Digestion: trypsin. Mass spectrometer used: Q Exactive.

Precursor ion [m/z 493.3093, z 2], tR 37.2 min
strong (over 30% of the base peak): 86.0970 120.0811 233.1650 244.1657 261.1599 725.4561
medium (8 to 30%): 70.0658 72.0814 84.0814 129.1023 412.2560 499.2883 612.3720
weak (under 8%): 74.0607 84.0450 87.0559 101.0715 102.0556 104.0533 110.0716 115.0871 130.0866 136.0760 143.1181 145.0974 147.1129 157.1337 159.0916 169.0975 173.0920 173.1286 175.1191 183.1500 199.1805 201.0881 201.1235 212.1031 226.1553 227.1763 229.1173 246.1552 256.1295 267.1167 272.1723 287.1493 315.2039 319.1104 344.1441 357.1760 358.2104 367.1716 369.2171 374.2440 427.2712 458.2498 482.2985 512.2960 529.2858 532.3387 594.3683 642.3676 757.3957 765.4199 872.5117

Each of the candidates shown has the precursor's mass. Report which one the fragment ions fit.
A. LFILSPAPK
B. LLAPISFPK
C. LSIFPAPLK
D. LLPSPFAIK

The peptide is LFILSPAPK (A). b and y ions that find a matching peak: 9 for A, 4 for B, 3 for C and 3 for D.

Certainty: firm
Fragment annotation: Imm-P = 70.0658 | Imm-K-NH3 = 84.0814 | Imm-L/I = 86.0970 | Imm-F = 120.0811 | y_1-H2O = 129.1023 | y_1-NH3 = 130.0866 | y_1 = 147.1129 | PA internal = 169.0975 | LS-CO internal = 173.1286 | IL-CO internal = 199.1805 | LS internal = 201.1235 | y_2-H2O = 226.1553 | IL internal = 227.1763 | a_2 = 233.1650 | y_2 = 244.1657 | SPA internal = 256.1295 | b_2 = 261.1599 | y_3 = 315.2039 | b_3 = 374.2440 | y_4 = 412.2560 | y_5 = 499.2883 | y_6 = 612.3720 | y_7 = 725.4561